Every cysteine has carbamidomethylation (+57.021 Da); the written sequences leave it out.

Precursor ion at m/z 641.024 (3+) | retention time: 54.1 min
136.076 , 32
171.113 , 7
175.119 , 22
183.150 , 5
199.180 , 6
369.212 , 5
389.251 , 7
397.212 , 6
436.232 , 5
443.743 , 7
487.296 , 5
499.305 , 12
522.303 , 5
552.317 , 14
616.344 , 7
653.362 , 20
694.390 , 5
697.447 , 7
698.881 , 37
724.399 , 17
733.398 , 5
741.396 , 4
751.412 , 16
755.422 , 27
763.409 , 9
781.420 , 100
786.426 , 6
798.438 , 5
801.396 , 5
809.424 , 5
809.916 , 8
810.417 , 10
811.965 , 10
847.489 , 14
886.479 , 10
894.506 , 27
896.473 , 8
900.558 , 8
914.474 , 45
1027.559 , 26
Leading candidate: GILHTTAGYLLGATYTLR [99%]
PTMs: none; Theoretical neutral mass: 1920.0469 Da; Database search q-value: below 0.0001; Protein's organism: Frankia alni; Order taken from the database: G1-I2, L3-T5, T6-A7, T16-L17
Peak annotations: 781.420 y7, 914.474 b9, 136.076 immonium Y, 894.506 y8, 1027.559 b10, 175.119 y1, 653.362 y5, 724.399 y6, 751.412 b8, 552.317 y4, 886.479 a9, 763.409 y7-H2O, 171.113 b2, 389.251 y3, 694.390 b7, 522.303 b5, 733.398 b8-H2O

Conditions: Organism(s): Frankia alni ACN14a. Sample details: strain: ACN14a. Digestion enzyme: trypsin. The spectra were recorded on Q Exactive.